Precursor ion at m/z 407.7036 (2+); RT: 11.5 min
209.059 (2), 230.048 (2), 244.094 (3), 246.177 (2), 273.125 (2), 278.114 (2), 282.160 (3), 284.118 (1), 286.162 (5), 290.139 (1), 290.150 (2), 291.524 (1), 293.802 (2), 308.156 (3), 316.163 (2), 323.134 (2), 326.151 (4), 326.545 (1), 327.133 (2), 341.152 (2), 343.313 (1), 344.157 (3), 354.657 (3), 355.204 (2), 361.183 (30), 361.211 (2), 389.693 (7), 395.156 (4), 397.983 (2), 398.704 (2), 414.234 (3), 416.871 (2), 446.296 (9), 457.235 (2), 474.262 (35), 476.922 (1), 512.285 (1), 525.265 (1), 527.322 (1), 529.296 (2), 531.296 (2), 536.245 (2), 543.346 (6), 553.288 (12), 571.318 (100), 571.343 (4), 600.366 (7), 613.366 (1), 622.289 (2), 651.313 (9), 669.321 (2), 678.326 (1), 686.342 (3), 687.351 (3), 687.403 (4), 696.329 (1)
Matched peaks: {"y2": 290.15, "y3": 361.18, "y4": 474.26, "y5": 571.32, "y5 2+": 286.16, "y6": 686.34, "b2": 244.09, "b3": 341.15, "b5": 525.27, "y2-NH3": 273.13, "y3-NH3": 344.16, "y4-NH3": 457.24, "y6-NH3": 669.32, "b3-H2O": 323.13, "b6-H2O": 622.29, "p-H2O 2+": 398.70}
Ranked matches:
* QDPLADR (confidence 98%)
Calculated monoisotopic mass: 813.3981 Da; Matched intensity: 62%; Cleavages seen: 5 of 6; From protein: Major vault protein (MVP, Q3SYU9); Position in protein: 431-437; Protein's organism: Bos taurus

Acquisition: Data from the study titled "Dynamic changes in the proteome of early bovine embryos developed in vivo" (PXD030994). Material from Bos taurus was analysed. Proteolytic enzyme: trypsin. Instrument = timsTOF Pro.